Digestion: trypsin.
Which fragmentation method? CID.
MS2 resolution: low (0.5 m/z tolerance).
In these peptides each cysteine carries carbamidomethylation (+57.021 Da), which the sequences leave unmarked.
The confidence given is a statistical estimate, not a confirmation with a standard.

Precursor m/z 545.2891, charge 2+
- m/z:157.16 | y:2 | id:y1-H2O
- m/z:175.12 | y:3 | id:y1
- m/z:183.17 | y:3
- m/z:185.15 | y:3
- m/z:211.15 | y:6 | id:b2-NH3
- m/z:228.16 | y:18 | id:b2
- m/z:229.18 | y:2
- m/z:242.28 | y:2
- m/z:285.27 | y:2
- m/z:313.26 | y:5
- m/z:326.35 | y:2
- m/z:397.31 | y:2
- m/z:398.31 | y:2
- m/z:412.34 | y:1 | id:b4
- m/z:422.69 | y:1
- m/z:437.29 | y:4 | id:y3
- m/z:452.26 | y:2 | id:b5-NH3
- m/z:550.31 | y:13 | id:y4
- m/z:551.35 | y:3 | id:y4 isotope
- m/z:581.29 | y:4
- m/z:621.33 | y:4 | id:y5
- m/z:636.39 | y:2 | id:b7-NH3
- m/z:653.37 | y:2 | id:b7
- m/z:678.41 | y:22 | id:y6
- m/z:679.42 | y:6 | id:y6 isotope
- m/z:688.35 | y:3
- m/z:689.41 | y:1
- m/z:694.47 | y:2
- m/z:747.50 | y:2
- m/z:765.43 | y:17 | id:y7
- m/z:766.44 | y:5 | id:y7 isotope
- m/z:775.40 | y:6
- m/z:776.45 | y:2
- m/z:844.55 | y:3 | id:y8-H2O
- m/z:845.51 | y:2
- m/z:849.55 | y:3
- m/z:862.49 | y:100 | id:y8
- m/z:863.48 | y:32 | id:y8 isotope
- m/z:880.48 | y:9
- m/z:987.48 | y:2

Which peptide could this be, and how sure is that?
LNPSGAIFDR
Estimated probability: 99%

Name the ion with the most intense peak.
Ion: y8. m/z: 862.49. Corresponds to the last 8 residues (PSGAIFDR), charge 1+.

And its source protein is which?
Glutamate--tRNA ligase (gltX, Q6MKR6, Bdellovibrio bacteriovorus), residues 314 to 323.

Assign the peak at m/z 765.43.
Peak at m/z 765.43, assigned y7: the last 7 residues (SGAIFDR), charge 1+.